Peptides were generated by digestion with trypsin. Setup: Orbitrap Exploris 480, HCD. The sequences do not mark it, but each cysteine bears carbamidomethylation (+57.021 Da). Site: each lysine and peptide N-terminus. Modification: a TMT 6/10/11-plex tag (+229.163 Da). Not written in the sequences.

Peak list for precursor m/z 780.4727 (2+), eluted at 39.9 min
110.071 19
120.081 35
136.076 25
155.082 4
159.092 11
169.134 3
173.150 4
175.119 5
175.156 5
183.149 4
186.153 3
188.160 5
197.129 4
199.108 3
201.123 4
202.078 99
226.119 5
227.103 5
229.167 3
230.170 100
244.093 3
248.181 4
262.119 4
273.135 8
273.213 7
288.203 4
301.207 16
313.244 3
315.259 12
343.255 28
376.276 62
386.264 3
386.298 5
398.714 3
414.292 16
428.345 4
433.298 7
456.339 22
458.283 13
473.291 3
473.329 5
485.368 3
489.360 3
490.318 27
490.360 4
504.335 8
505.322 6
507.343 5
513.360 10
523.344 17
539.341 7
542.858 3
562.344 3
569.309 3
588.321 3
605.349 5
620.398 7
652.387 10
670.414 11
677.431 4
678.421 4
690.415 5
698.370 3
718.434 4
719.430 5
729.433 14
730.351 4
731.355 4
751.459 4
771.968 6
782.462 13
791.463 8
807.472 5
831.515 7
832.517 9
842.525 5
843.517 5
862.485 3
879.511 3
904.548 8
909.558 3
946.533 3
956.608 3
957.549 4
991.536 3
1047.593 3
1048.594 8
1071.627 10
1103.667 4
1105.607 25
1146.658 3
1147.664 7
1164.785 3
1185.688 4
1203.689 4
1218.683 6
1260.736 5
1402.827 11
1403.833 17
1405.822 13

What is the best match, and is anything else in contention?
AIVTDLLDNK [secure]

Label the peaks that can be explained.
230.17 intact tag, 273.21 a1, 301.21 b1, 376.28 y1, 386.30 a2, 414.29 b2, 473.29 y2-NH3, 485.37 a3, 490.32 y2, 513.36 b3, 588.32 y3-NH3, 605.35 y3, 718.43 y4, 729.43 b5, 771.97 p-NH3++, 831.52 y5, 842.53 b6, 946.53 y6, 1047.59 y7, 1146.66 y8

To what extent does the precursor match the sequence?
The calculated m/z equals 780.4741; accordingly, the error equals -1.8 ppm.

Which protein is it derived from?
Carboxypeptidase regulatory-like domain-containing protein (EU348_00710, A0A411DTY6, Chryseobacterium indologenes), residues 223 to 232.

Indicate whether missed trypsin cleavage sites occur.
No missed cleavages.